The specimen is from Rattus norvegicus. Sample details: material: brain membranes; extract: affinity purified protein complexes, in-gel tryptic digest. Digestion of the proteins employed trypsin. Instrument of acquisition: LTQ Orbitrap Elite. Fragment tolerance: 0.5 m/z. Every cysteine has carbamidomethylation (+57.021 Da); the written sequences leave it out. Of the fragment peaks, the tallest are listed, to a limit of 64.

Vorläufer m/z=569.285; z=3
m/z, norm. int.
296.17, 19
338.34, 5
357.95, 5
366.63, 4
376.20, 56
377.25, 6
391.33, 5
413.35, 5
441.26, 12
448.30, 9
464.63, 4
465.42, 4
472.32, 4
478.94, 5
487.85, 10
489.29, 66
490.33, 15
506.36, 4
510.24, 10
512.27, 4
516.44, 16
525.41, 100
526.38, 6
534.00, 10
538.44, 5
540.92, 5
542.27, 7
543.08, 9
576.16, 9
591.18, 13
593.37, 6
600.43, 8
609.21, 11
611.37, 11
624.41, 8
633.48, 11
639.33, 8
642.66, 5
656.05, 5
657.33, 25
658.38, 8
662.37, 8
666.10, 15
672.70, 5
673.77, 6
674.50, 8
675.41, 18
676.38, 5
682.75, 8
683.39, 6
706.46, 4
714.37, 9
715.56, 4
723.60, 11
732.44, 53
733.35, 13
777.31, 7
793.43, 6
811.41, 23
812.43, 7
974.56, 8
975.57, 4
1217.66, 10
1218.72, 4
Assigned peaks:
338.34 → y6^2
376.20 → y3
377.25 → y3 13C
441.26 → b4
448.30 → y8^2
472.32 → y4-17
478.94 → b9-18^2
487.85 → b9^2
489.29 → y4
490.33 → y4 13C
516.44 → b10^2 or y10-18^2
525.41 → y10^2
542.27 → y5-18
576.16 → y11^2
600.43 → b12-18^2
609.21 → b12^2
624.41 → y12-18^2
633.48 → y12^2
639.33 → b6-18
657.33 → b6 or y6-18
666.10 → b13^2
675.41 → y6
676.38 → y6 13C
682.75 → y13^2
732.44 → y7 or y14^2
793.43 → b8-18
811.41 → b8
812.43 → b8 13C
974.56 → b9
975.57 → b9 13C
1217.66 → b12
1218.72 → b12 13C
Match: [Formyl]-LTVVDTPGYGDAINSR
Confidence in the match: more likely than not
Competing matches: LT[Formyl]VVDTPGYGDAINSR [less likely]
Positional isomers that this scan does not fully resolve.